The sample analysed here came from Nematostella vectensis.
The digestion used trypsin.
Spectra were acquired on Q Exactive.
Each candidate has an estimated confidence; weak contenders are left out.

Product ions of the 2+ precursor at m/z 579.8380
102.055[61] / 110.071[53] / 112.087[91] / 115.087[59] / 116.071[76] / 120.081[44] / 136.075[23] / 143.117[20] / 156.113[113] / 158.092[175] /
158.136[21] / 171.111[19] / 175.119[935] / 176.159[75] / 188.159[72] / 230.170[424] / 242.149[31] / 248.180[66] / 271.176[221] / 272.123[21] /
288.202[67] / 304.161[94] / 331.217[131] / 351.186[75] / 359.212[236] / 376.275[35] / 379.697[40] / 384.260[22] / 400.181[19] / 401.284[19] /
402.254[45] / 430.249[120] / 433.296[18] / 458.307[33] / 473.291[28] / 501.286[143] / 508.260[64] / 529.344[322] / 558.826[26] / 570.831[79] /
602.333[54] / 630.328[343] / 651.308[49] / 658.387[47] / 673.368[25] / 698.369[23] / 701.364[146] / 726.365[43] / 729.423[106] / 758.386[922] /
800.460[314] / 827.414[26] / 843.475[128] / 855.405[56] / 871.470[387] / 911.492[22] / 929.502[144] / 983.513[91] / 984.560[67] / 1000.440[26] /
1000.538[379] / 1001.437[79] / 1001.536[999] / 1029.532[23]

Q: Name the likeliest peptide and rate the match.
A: [+229.1629]-EAAEAGILR (firm)

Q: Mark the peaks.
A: 102.055 [immonium E], 112.087 [immonium R-NH3], 143.117 [internal GI-CO], 158.092 [y_1-NH3+], 171.111 [internal GI], 175.119 [y_1+], 230.170 [whole tag], 242.149 [internal AGI], 271.176 [y_2-NH3+], 272.123 [internal AAE], 288.202 [y_2+], 331.217 [a_1+], 359.212 [b_1+], 384.260 [y_3-NH3+], 401.284 [y_3+], 402.254 [a_2+], 430.249 [b_2+], 458.307 [y_4+], 473.291 [a_3+], 501.286 [b_3+], 529.344 [y_5+], 570.831 [parent-H2O++], 602.333 [a_4+], 630.328 [b_4+], 658.387 [y_6+], 673.368 [a_5+], 701.364 [b_5+], 729.423 [y_7+], 758.386 [b_6+], 800.460 [y_8+], 843.475 [a_7+], 871.470 [b_7+], 984.560 [b_8+]

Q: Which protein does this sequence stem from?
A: Protein MON2 homolog (NEMVEDRAFT_v1g175414, A7SXQ8), residues 37 to 45.

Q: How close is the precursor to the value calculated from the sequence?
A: m/z calculated: 579.8376. Resulting error: +0.6 ppm.